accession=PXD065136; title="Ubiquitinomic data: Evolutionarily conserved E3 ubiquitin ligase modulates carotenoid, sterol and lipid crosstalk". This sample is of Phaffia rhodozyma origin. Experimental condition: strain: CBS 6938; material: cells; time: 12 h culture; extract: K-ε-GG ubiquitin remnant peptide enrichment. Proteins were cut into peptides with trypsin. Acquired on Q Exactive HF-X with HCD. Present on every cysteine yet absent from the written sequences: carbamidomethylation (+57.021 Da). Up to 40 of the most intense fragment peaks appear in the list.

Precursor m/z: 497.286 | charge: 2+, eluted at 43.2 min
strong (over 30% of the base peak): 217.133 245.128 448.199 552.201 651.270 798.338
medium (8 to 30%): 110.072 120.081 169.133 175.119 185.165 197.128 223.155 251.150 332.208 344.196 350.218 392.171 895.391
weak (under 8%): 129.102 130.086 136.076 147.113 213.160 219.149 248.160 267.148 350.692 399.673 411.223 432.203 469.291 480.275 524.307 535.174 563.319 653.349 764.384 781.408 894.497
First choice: VLQELYTK
Confidence in the match: probable
Alternatives: none
Mods: none; Formula: C46H76N10O14; Monoisotopic mass: 992.5542 Da; Bonds covered: 7 of 7; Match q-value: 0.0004; Precursor neutral mass: 992.557 Da; Residues the ladder does not order: none
Fragment matches: [(129.102, "y1-18"), (130.086, "y1-17"), (136.076, "imm. Y"), (147.113, "y1"), (185.165, "a2"), (213.160, "b2"), (248.160, "y2"), (411.223, "y3"), (524.307, "y4"), (653.349, "y5"), (764.384, "y6-17"), (781.408, "y6"), (894.497, "y7")]
Further peaks fit a co-eluting peptide: VPFVCGCR, 2+, precursor 497.73. Ions: y1 175.119, b2 197.128, b3 344.196, y3 392.171, y4 552.201, y5 651.270, y6 798.338, y7 895.391